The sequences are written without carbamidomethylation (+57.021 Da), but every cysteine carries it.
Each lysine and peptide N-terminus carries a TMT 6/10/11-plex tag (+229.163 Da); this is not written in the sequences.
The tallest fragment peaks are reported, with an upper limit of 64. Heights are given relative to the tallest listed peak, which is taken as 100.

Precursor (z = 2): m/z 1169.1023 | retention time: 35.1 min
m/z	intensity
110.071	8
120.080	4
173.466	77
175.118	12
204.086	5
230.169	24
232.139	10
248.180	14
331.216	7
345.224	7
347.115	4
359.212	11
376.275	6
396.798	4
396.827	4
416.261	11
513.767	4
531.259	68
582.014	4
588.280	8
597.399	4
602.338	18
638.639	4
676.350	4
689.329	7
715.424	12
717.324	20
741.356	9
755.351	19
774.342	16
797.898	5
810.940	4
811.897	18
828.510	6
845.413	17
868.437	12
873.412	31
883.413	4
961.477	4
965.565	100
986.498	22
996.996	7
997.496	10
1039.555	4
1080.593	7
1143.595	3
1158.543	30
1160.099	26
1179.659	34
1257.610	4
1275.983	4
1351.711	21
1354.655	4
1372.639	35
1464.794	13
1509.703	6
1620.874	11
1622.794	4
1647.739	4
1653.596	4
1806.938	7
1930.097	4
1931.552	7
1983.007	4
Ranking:
  EGDGEGVIGDVDHLIWAIGR (prob. 99%)
From protein: Glutathione reductase (CTHT_0001910, G0RZ70)
Location: 259-278
Species: Chaetomium thermophilum
Order taken from the database: G2-D3, G9-D10
Matched peaks: 965.565 (y8) | 531.259 (b3) | 1372.639 (b12) | 1179.659 (y10) | 873.412 (b7) | 1158.543 (b10) | 1160.099 (prec-H2O++) | 230.169 (cleaved tag) | 986.498 (b8) | 1351.711 (y12) | 717.324 (b5) | 755.351 (b13++) | 602.338 (y5) | 811.897 (b14++) | 845.413 (a7) | 774.342 (b6) | 1464.794 (y13) | 868.437 (b15++) | 175.118 (y1) | 715.424 (y6) | 1620.874 (y15) | 359.212 (b1) | 416.261 (y4) | 232.139 (y2) | 997.496 (b17++ 13C) | 588.280 (b4) | 110.071 (Imm-H) | 331.216 (a1) | 1806.938 (y17) | 345.224 (y3) | 996.996 (b17++) | 1080.593 (y9) | 689.329 (a5) | 1509.703 (b13) | 828.510 (y7) | 1622.794 (b14) | 676.350 (y12++) | 961.477 (b16++) | 1257.610 (b11) | 810.940 (y15++)

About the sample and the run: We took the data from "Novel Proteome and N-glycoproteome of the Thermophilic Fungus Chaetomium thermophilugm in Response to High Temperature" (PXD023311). The sample was prepared from Thermochaetoides thermophila. Sample conditions: strain: CGMCC 3.17990; material: mycelium; medium: CCM medium; time: 3 days growth; temperature: 30, 50 and 55 °C mixed in one TMT set; fraction: 9. Enzyme: trypsin. Mass spectrometer Q Exactive Plus, fragmentation HCD.